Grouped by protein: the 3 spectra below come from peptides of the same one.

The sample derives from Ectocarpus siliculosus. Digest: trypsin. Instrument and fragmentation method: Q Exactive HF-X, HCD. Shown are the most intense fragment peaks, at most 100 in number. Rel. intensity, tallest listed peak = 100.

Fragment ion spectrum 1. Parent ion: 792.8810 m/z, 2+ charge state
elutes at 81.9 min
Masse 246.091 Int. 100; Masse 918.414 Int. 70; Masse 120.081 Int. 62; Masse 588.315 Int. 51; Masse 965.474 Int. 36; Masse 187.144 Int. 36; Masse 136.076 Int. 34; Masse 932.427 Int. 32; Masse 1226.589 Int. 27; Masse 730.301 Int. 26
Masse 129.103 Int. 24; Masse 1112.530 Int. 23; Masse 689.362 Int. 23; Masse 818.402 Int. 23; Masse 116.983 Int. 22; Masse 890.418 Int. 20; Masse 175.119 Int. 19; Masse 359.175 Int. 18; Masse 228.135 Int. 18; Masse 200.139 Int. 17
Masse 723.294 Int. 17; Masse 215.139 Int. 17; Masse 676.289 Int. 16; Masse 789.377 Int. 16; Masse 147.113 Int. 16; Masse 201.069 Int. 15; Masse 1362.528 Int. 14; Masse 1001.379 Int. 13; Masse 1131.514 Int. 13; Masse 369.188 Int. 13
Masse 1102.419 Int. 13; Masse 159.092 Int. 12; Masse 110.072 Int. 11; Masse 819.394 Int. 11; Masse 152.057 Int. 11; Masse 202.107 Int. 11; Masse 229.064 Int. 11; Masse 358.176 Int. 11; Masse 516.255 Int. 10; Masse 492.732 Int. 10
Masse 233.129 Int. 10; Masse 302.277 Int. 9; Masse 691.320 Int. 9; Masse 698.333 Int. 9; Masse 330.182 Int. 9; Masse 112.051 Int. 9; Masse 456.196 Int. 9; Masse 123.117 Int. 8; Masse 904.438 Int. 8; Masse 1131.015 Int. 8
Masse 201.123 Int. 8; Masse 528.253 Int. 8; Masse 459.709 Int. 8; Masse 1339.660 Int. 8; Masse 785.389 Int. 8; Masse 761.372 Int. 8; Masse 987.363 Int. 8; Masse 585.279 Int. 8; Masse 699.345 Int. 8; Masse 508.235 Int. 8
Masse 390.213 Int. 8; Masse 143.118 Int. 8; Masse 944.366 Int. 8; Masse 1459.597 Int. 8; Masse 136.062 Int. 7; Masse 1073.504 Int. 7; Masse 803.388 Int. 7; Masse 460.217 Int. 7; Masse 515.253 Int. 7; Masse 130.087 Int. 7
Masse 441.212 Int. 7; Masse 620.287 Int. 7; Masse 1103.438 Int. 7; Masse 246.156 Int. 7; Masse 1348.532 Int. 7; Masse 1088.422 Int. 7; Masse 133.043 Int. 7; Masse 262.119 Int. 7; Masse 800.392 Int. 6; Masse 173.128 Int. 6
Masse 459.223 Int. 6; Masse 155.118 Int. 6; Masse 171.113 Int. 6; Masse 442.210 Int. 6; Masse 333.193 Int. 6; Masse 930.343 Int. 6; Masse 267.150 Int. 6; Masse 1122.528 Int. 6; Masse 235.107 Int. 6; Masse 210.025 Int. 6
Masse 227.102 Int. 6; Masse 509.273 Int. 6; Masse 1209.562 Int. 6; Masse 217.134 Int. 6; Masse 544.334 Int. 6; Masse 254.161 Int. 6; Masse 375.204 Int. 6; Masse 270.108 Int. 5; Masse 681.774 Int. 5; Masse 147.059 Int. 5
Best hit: MNINFFETPTGWK
Chance of being right: 0.99
Interpreted peaks: y1 147.11 | y2 333.19 | y3 390.21 | y5 588.32 | y6 689.36 | y7 818.40 | y8 965.47 | y10 1226.59 | y11 1339.66 | b2 246.09 | b3 359.18 | b5 620.29 | y1-H2O 129.10 | y1-NH3 130.09 | y7-H2O 800.39 | y10-NH3 1209.56 | b2-NH3 229.06 | b4-NH3 456.20 | int(INF) 375.20 | int(PTGW) 442.21 | imm. F 120.08 | imm. W 159.09

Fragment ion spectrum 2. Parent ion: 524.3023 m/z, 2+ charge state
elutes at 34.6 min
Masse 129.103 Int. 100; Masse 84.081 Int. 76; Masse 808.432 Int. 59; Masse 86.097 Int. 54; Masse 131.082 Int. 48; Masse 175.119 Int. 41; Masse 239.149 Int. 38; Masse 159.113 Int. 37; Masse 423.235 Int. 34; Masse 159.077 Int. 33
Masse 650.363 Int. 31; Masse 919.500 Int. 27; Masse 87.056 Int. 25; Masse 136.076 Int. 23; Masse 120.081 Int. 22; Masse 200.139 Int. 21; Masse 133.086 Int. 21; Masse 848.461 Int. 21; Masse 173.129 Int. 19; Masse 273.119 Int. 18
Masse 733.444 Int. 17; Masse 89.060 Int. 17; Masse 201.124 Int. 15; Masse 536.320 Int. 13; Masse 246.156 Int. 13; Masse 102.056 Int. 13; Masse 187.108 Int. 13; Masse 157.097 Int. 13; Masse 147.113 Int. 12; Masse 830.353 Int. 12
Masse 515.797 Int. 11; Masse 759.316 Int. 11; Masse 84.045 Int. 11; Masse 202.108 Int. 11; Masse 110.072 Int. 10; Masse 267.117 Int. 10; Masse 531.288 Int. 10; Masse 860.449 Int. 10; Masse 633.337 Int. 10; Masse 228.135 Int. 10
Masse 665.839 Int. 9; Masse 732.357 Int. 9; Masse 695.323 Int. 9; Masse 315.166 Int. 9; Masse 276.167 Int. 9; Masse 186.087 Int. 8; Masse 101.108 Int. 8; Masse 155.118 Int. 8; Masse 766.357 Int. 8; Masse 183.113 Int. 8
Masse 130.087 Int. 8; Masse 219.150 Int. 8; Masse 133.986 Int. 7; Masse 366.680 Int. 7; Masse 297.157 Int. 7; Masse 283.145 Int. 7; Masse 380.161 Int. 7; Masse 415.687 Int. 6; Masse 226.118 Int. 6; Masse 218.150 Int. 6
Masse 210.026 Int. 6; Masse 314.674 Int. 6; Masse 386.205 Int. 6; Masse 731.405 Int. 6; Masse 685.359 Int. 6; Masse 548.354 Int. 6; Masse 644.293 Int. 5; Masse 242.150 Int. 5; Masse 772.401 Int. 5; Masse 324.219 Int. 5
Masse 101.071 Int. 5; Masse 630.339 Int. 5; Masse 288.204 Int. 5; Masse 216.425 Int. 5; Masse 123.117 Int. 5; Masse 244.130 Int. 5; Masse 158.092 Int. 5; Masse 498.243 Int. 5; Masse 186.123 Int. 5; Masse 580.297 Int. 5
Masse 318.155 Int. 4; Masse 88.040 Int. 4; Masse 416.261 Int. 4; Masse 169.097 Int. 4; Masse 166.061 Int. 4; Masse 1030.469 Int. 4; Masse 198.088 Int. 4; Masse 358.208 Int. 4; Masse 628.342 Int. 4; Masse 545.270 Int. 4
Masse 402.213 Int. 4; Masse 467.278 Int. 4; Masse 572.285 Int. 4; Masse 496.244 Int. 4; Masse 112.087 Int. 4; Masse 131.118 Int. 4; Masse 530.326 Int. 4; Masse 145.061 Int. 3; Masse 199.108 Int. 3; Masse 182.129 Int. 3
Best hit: KADGQFILR
Chance of being right: 0.99
Interpreted peaks: y1 175.12 | y2 288.20 | y4 548.35 | y6 733.44 | y7 848.46 | y8 919.50 | b2 200.14 | b3 315.17 | y1-NH3 158.09 | b2-H2O 182.13 | b2-NH3 183.11 | b3-H2O 297.16 | a1 101.11 | imm. Q-NH3 84.05 | imm. K-NH3 84.08 | imm. L/I 86.10 | imm. D 88.04 | imm. Q 101.07 | imm. R-NH3 112.09 | imm. F 120.08

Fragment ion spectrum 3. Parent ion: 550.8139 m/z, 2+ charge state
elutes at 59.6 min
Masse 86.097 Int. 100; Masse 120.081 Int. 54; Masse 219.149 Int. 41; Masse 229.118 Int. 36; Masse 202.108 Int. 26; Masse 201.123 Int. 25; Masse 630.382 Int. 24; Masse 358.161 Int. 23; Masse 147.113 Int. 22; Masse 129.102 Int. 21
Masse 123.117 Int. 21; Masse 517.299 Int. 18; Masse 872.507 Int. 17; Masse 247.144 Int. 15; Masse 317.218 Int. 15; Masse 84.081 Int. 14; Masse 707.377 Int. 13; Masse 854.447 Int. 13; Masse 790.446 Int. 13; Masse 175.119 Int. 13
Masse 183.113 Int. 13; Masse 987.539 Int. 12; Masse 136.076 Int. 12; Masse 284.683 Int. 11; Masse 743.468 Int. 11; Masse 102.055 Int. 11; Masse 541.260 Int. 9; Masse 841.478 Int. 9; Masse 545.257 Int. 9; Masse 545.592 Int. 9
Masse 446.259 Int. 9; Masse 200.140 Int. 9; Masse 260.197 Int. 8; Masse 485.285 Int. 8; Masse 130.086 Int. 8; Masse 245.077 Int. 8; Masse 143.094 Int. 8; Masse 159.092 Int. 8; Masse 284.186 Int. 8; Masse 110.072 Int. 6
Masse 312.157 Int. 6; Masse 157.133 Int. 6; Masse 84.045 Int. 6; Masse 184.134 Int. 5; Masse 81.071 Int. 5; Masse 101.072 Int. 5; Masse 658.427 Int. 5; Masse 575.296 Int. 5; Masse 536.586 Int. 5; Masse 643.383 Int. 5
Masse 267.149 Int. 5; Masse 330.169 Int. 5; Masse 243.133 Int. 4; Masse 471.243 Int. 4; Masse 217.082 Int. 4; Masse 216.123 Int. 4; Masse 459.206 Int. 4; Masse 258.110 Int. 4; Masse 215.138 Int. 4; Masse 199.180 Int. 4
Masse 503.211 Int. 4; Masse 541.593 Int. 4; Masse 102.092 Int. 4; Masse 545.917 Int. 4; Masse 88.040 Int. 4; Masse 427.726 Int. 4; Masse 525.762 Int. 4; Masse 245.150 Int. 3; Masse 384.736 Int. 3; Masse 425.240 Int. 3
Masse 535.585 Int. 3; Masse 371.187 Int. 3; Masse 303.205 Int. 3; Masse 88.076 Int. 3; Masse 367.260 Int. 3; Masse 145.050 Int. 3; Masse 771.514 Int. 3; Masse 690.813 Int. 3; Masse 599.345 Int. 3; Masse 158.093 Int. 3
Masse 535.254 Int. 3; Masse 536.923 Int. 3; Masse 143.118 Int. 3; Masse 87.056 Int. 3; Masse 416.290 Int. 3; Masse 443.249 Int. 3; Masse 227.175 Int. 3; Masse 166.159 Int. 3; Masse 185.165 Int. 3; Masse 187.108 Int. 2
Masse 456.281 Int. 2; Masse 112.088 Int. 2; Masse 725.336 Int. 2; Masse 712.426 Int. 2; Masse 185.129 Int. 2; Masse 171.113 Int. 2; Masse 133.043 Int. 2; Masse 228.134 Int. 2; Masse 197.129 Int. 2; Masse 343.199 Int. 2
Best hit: LDELLAEGIK
Chance of being right: 0.99
Interpreted peaks: y1 147.11 | y2 260.20 | y3 317.22 | y4 446.26 | y5 517.30 | y6 630.38 | y7 743.47 | y8 872.51 | y9 987.54 | b2 229.12 | b3 358.16 | b4 471.24 | y1-H2O 129.10 | y1-NH3 130.09 | a2 201.12 | a3 330.17 | a4 443.25 | int(AEG) 258.11 | imm. E-H2O 84.05 | imm. K-NH3 84.08 | imm. L/I 86.10 | imm. D 88.04 | imm. E 102.06

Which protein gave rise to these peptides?
Uncharacterized protein (Esi_0430_0005, D8LN90).

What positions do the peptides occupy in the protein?
LDELLAEGIK (205-214), KADGQFILR (264-272), MNINFFETPTGWK (849-861).

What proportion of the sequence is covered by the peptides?
32 out of 1071 residues (3%).